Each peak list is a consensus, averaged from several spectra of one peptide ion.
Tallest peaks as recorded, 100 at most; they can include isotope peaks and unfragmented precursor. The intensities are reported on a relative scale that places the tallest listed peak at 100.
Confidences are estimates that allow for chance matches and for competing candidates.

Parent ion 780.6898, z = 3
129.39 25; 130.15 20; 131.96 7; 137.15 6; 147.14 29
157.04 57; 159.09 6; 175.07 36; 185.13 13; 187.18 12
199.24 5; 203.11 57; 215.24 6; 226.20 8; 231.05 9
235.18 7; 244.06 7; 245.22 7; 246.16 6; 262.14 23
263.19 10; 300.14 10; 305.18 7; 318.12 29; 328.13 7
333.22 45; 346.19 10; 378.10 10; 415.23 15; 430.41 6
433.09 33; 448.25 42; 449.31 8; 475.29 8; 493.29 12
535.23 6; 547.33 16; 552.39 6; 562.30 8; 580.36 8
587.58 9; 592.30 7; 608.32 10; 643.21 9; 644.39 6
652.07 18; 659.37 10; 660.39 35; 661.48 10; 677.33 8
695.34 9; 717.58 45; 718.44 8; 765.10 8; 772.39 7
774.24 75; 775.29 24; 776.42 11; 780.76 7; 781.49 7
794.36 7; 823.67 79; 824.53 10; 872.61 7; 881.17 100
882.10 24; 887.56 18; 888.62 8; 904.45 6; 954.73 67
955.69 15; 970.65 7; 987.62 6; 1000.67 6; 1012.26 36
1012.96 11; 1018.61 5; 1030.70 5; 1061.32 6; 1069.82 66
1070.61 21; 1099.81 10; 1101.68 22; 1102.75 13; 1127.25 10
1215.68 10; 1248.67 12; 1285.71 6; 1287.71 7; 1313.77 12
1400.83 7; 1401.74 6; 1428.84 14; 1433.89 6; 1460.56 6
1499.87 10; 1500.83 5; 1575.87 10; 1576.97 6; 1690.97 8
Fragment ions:
147.14 → y1
175.07 → a2
185.13 → b2-H2O
203.11 → b2
244.06 → y2-H2O
245.22 → y2-NH3
262.14 → y2
300.14 → b3-H2O
318.12 → b3
333.22 → y3
415.23 → b4-H2O
433.09 → b4
448.25 → y4
449.31 → y4 isotope
547.33 → y5
580.36 → b5
587.58 → y10²⁺
652.07 → y11²⁺
660.39 → y6
661.48 → y6 isotope
695.34 → b6
717.58 → y12²⁺
765.10 → y13-H2O²⁺
774.24 → y13²⁺
794.36 → b7
823.67 → y14²⁺
881.17 → y15²⁺
904.45 → y8
954.73 → y16²⁺
1012.26 → y17²⁺
1069.82 → y18²⁺
1127.25 → y19²⁺
1285.71 → y11-NH3
Top hit: SDDDFDVLMERLEDLVDADK (almost certain)
Modifications: none | Elemental formula: C98H154N24O40S | Theoretical neutral mass: 2339.0475 Da | Residues whose order the peaks leave open: R11-L12, E13-D14

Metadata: Sample from Zea mays. These are HCD spectra. Low-resolution MS/MS; allow 0.5 m/z on fragment masses.